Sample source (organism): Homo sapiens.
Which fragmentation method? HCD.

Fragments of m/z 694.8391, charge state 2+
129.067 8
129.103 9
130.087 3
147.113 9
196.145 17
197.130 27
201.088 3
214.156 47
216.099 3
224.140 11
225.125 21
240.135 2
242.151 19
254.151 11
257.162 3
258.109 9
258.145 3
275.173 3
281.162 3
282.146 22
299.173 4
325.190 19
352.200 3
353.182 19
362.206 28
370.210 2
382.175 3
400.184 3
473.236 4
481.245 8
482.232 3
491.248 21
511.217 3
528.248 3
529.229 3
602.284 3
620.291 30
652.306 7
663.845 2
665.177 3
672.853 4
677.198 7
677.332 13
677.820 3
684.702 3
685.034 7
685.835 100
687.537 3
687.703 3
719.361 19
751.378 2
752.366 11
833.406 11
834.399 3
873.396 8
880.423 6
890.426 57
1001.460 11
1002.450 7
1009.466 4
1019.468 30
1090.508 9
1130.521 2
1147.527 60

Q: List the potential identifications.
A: QLGAEGNVEESQK, 99%

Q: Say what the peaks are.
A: y1 = 147.113 | y2 = 275.173 | y3 = 362.206 | y4 = 491.248 | y5 = 620.291 | y6 = 719.361 | y7 = 833.406 | y8 = 890.426 | y9 = 1019.468 | y10 = 1090.508 | y11 = 1147.527 | b2 = 242.151 | b3 = 299.173 | b4 = 370.210 | y1-H2O = 129.103 | y1-NH3 = 130.087 | y2-H2O = 257.162 | y2-NH3 = 258.145 | y4-H2O = 473.236 | y5-H2O = 602.284 | y8-NH3 = 873.396 | y9-H2O = 1001.460 | y9-NH3 = 1002.450 | b2-H2O = 224.140 | b2-NH3 = 225.125 | b3-H2O = 281.162 | b3-NH3 = 282.146 | b4-H2O = 352.200 | b4-NH3 = 353.182 | b5-H2O = 481.245 | b5-NH3 = 482.232 | b7-H2O = 652.306 | b8-H2O = 751.378 | b8-NH3 = 752.366 | b9-H2O = 880.423 | b10-H2O = 1009.466 | a2 = 214.156 | p-H2O++ = 685.835 | int. GA = 129.067 | int. AE = 201.088 | int. SQ = 216.099 | int. GAE = 258.109 | int. EGNV = 400.184

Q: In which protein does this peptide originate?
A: Putative RNA-binding protein Luc7-like 2 (LUC7L2, Q9Y383), residues 142 to 154.